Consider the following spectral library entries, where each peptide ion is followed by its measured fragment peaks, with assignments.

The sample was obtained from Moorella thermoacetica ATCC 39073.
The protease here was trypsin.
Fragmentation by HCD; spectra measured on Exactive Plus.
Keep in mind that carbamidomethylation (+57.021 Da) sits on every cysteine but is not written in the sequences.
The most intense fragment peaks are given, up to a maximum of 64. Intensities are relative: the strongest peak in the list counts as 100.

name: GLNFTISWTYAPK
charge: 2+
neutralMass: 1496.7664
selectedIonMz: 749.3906
mz_values: [110.071,120.080,129.102,130.065,130.086,136.075,143.117,147.112,157.133,159.091,170.059,171.112,175.118,183.148,185.128,185.164,187.086,197.127,211.143,212.102,213.086,215.138,226.154,228.133,234.122,240.133,243.132,244.164,262.117,285.155,311.169,315.201,345.153,360.154,385.148,387.201,404.228,431.225,432.225,459.221,470.238,478.264,498.230,515.259,520.216,579.311,585.327,591.250,609.263,628.343,690.871,740.402,765.388,805.388,826.367,852.420,908.989,965.504,1066.551,1115.569,1116.568,1169.638,1213.622,1244.659]
intensity_values: [21,58,57,17,12,61,87,28,23,96,11,58,29,13,12,10,10,14,11,17,18,27,15,14,46,14,10,100,27,62,12,44,23,21,13,10,14,12,16,15,11,24,10,11,11,25,12,15,10,10,12,15,26,10,11,75,12,53,66,11,12,12,19,13]
ann: [null,"immonium F","y1-H2O",null,"y1-NH3","immonium Y","a2","y1",null,"immonium W",null,"b2",null,null,null,null,null,"internal-TI-H2O",null,null,null,"internal-TI","y2-H2O","internal-LN","internal-NF-CO",null,null,"y2","internal-NF","b3",null,"y3",null,null,null,"internal-ISW","a4",null,"b4",null,null,"y4",null,"b5-H2O",null,"y5",null,null,null,"b6-H2O",null,null,"y6",null,null,"y7",null,"y8","y9",null,null,null,"y10",null]
Confidence in the match: near certain

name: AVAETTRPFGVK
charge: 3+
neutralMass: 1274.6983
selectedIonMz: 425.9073
mz_values: [101.071,102.055,110.071,120.081,129.102,130.086,132.077,136.076,141.066,143.118,147.113,155.081,171.113,173.092,175.119,183.113,186.124,187.071,199.180,201.087,201.123,226.082,227.175,228.134,243.109,246.181,249.098,283.140,303.205,332.228,342.177,429.245,447.256,453.263,459.242,469.277,472.322,475.753,488.785,507.260,508.778,517.784,544.297,547.322,553.303,559.282,560.342,585.405,602.837,603.341,643.378,660.341,707.373,733.436,742.438,759.409,804.479,806.435,860.425,888.472,905.518,931.498,959.493,1034.551]
intensity_values: [4,7,6,5,37,23,12,5,4,100,34,5,26,18,10,3,3,3,37,12,3,6,7,3,14,3,5,3,3,8,4,3,12,11,3,3,4,3,3,3,6,13,6,8,59,5,8,4,4,4,5,3,6,3,3,3,5,7,14,4,14,11,12,3]
ann: [null,"immonium E",null,"immonium F","y1-H2O","y1-NH3",null,null,null,"a2","y1",null,"b2","internal-AE-CO",null,null,null,null,null,"internal-AE",null,null,null,null,null,"y2",null,null,"y3",null,null,null,null,"y8 2+",null,null,null,null,null,"b10-NH3 2+","y9-H2O 2+","y9 2+","y10-H2O 2+","y5","y10 2+",null,null,null,"y11 2+","y11 2+ isotope",null,null,null,null,null,null,"y7",null,null,null,"y8",null,null,null]
Confidence in the match: near certain

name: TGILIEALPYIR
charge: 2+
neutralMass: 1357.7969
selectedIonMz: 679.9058
mz_values: [97.348,102.055,110.071,115.086,120.080,129.065,129.102,130.085,136.075,141.102,143.117,147.112,156.076,159.076,169.096,171.112,175.118,183.148,185.164,187.143,197.128,199.180,201.086,201.123,211.143,215.138,227.102,227.138,227.174,228.097,229.116,233.164,243.133,268.164,272.159,314.169,357.137,357.249,369.221,382.206,385.243,428.207,466.235,531.287,548.317,579.320,594.347,615.255,657.379,661.398,692.405,693.410,732.436,806.498,854.469,861.478,903.487,919.535,920.534,974.561,1019.601,1087.647,1090.648,1187.693]
intensity_values: [11,20,22,10,56,10,58,15,53,29,30,28,10,12,58,14,45,16,13,10,9,40,9,14,10,24,12,10,20,16,14,10,15,21,73,10,14,12,20,15,31,11,14,13,44,14,17,10,15,19,29,30,42,13,15,100,11,22,40,63,27,35,17,13]
ann: [null,"immonium E",null,null,null,null,null,null,"immonium Y",null,null,null,null,"b2",null,null,"y1",null,null,null,null,null,null,null,null,null,null,null,null,null,null,null,null,null,"b3","internal-IEA",null,"a4",null,null,"b4",null,null,"y4-NH3","y4",null,null,null,null,"y5",null,null,"y6",null,null,"y7",null,null,null,"y8",null,"y9",null,null]
Confidence in the match: near certain